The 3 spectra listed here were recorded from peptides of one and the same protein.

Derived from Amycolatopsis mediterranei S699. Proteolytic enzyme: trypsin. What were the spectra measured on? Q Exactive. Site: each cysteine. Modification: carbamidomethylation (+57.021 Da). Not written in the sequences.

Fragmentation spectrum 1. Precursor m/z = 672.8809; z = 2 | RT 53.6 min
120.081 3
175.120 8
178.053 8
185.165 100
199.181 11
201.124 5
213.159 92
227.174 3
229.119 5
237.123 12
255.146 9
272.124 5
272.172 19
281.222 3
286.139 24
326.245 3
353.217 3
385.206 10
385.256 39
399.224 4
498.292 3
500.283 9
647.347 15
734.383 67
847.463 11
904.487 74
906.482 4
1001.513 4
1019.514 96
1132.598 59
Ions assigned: 175.12 (y1 +R), 272.17 (y2 +P), 385.26 (y3 +L), 500.28 (y4 +D), 647.35 (y5 +F), 734.38 (y6 +S), 847.46 (y7 +L), 904.49 (y8 +G), 1019.51 (y9 +D), 1132.60 (y10 +I), 213.16 (b2 +VL), 326.25 (b3 +I), 498.29 (b5 +DG), 255.15 (y2-NH3), 1001.51 (y9-H2O), 185.17 (a2), 199.18 (LI-CO internal), 201.12 (LS internal), 227.17 (LI internal), 229.12 (ID internal), 286.14 (IDG internal), 399.22 (LIDG internal), 120.08 (immonium F)
Proposed peptide: VLIDGLSFDLPR
Confidence in the match: 0.99

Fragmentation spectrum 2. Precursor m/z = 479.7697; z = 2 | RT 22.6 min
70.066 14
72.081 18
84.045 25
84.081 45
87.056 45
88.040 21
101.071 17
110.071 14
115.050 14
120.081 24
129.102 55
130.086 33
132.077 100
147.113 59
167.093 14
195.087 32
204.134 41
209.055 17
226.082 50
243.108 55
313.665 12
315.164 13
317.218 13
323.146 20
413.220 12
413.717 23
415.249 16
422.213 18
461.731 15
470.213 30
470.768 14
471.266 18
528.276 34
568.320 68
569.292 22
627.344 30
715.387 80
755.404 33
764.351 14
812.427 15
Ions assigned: 147.11 (y1 +K), 204.13 (y2 +G), 415.25 (y7(2+)), 528.28 (b4), 627.34 (b5 +V), 755.40 (b6 +Q), 812.43 (b7 +G), 129.10 (y1-H2O), 130.09 (y1-NH3), 315.16 (y3-NH3), 470.77 (prec-H2O(2+)), 72.08 (immonium V), 84.05 (immonium E-H2O), 84.08 (immonium K-NH3), 101.07 (immonium Q)
Proposed peptide: ERLEVQGK
Confidence in the match: 0.99

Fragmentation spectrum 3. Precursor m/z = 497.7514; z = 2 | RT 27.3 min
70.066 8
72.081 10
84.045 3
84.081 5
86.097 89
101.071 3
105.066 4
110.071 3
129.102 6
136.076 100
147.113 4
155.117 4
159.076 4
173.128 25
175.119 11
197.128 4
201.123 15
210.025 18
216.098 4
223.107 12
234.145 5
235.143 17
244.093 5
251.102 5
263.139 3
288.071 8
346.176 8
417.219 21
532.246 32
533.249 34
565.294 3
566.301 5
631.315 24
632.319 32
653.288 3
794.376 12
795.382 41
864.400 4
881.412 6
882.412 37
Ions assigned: 175.12 (y1 +R), 417.22 (y3 +QN), 532.25 (y4 +D), 631.32 (y5 +V), 794.38 (y6 +Y), 881.41 (y7 +S), 201.12 (b2 +LS), 346.18 (b3-H2O), 173.13 (a2), 216.10 (DQ-CO internal), 223.11 (SY-CO internal), 235.14 (YV-CO internal), 244.09 (DQ internal), 251.10 (SY internal), 263.14 (YV internal), 72.08 (immonium V), 84.05 (immonium Q-NH3), 86.10 (immonium L/I), 101.07 (immonium Q), 136.08 (immonium Y)
Proposed peptide: LSYVDQNR
Confidence in the match: 0.99

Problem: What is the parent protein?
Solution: Energy-dependent translational throttle protein EttA (ettA, A0A9R0P399).

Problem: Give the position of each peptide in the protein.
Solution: ERLEVQGK (250-257), VLIDGLSFDLPR (335-346), LSYVDQNR (386-393).

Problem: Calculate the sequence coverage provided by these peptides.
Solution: Together they cover 28 out of 558 residues (5%).